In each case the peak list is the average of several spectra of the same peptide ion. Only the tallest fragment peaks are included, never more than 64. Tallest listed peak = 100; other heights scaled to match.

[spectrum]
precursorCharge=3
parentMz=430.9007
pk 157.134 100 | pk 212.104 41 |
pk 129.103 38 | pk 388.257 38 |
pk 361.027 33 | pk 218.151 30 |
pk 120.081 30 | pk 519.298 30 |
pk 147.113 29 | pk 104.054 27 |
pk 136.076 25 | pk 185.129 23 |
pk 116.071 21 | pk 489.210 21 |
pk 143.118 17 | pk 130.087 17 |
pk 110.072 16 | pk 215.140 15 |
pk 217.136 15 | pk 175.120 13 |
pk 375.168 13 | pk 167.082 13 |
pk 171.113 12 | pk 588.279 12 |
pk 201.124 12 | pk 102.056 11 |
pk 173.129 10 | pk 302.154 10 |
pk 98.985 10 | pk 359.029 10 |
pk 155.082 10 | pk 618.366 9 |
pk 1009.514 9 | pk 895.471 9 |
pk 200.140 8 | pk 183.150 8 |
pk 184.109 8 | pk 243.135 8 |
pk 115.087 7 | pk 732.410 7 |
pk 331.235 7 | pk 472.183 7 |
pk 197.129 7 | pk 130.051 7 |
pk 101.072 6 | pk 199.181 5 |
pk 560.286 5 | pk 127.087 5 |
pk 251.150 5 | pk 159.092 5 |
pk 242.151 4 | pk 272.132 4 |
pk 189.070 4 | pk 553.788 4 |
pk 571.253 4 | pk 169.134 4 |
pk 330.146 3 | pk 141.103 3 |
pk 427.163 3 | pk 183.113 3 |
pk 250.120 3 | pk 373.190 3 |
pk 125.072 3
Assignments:
y1 +K: 147.113
y2 +A: 218.151
y3 +L: 331.235
y4 +G: 388.257
y5 +M: 519.298
y6 +V: 618.366
y7 +N: 732.410
y8 +Y: 895.471
y9 +N: 1009.514
y10^2 +P: 553.788
b2 +AI: 185.129
y1-H2O: 129.103
y1-NH3: 130.087
y2-H2O: 200.140
y2-NH3: 201.124
a2: 157.134
int(GL-CO): 143.118
int(GL): 171.113
int(PN-CO): 184.109
int(MG): 189.070
int(PN): 212.104
int(GLA): 242.151
int(MGL): 302.154
int(MGLA): 373.190
int(PNY): 375.168
int(PNYN): 489.210
int(PNYNV): 588.279
imm(M): 104.054
imm(Y): 136.076
Call: AIPNYNVMGLAK, probability 99%
Modifications: none; Formula: C58H95N15O16S; Monoisotopic mass: 1289.6802 Da; Share of listed intensity explained: 65%; Bond coverage: 10 of 11; From protein: Enoyl-[acyl-carrier-protein] reductase [NADH] FabI (fabI, P0AEK4); Location: 152-163; Organism: Escherichia coli; Order taken from the database: A1-I2

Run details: Sample from Escherichia coli. The experiment used HCD for fragmentation.